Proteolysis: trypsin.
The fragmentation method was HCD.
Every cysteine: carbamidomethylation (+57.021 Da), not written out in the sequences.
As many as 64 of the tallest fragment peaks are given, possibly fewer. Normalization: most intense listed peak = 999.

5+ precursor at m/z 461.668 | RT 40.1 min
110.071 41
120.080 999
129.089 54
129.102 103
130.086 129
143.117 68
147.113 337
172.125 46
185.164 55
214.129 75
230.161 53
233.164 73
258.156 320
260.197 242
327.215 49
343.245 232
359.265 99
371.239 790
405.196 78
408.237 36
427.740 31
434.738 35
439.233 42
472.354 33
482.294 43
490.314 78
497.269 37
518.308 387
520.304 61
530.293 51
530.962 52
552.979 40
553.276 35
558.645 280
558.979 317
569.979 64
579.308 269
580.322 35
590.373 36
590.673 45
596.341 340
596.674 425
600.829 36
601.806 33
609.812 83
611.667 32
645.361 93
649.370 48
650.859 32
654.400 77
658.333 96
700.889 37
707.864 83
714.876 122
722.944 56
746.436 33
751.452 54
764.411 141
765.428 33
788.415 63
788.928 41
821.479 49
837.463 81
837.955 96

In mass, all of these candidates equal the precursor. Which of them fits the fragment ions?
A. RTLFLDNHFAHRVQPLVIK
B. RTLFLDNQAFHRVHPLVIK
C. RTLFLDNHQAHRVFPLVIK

RTLFLDNHQAHRVFPLVIK, candidate C. The counts of b and y ions that match are 17 for A, 17 for B and 19 for C.

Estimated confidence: 99%
Matched peaks:
* 147.113 = y1
* 260.197 = y2
* 359.265 = y3
* 472.354 = y4
* 590.373 = y10(2+)
* 654.400 = y11(2+)
* 482.294 = y12(3+)
* 520.304 = y13(3+)
* 837.463 = y14(2+)
* 558.645 = y14(3+)
* 596.341 = y15(3+)
* 645.361 = y16(3+)
* 258.156 = b2
* 371.239 = b3
* 518.308 = b4
* 497.269 = b12(3+)
* 530.293 = b13(3+)
* 579.308 = b14(3+)
* 611.667 = b15(3+)
* 129.102 = y1-H2O
* 130.086 = y1-NH3
* 658.333 = b11-H2O(2+)
* 230.161 = a2
* 343.245 = a3
* 490.314 = a4
* 110.071 = H immonium
* 120.080 = F immonium
* 558.979 = y14(3+) M+1
* 596.674 = y15(3+) M+1